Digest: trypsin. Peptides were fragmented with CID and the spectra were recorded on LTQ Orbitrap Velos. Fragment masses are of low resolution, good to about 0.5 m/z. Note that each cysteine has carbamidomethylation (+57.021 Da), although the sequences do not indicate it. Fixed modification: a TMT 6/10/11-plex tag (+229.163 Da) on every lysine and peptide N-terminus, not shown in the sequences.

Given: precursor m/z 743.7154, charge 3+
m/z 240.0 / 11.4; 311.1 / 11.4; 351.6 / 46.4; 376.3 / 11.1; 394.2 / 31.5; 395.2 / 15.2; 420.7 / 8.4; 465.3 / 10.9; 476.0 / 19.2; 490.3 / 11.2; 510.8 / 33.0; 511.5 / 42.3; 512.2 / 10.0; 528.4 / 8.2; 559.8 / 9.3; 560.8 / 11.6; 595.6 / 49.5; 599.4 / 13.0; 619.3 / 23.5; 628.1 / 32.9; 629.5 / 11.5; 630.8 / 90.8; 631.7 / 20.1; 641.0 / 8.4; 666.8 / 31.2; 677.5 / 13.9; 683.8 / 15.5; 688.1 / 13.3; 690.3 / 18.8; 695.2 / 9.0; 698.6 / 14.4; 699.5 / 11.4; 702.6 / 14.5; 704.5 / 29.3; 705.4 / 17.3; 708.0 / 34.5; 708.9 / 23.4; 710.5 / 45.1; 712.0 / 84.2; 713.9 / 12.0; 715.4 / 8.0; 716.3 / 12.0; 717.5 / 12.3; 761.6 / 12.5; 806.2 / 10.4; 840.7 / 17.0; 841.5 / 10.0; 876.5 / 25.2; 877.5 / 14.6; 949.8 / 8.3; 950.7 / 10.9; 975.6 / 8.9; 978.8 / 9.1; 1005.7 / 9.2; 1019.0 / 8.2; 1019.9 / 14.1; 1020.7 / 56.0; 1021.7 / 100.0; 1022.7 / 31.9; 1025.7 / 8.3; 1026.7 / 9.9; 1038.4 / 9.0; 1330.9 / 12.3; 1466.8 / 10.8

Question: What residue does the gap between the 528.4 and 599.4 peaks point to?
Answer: Between the peaks lies a gap of 71.0, matching alanine (A), for which the residue mass is 71.0.

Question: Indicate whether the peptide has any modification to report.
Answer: No, none to report.

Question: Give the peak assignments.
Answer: 490.3 (y4), 619.3 (y5 +E), 690.3 (y6 +A), 876.5 (y8 +DA), 975.6 (y9 +V), 666.8 (y12^2+ +QND), 695.2 (y13^2+ +G), 528.4 (b3 +LAN), 599.4 (b4 +A), 840.7 (b6 +QL), 1025.7 (b8 +GQ), 628.1 (b10^2+ +ND), 677.5 (b11^2+ +V), 806.2 (b14^2+ +DAA), 978.8 (b17^2+ +EDT), 710.5 (b5-NH3), 1019.0 (b18-H2O^2+), 761.6 (y7 or b13-H2O^2+), 841.5 (b6 M+1), 877.5 (y8 M+1)

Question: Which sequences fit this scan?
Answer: LANAQLGQNDVDAAEDTVR 99%

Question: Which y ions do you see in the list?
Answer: y4, y5, y6, y8, y9, y12 and y13.

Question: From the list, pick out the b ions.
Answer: b3, b4, b6, b8, b10, b11, b14 and b17.

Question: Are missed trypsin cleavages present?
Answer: None were missed.

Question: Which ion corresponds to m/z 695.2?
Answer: m/z 695.2 is due to y13^2+, that is, the last 13 residues (GQNDVDAAEDTVR), charge 2+.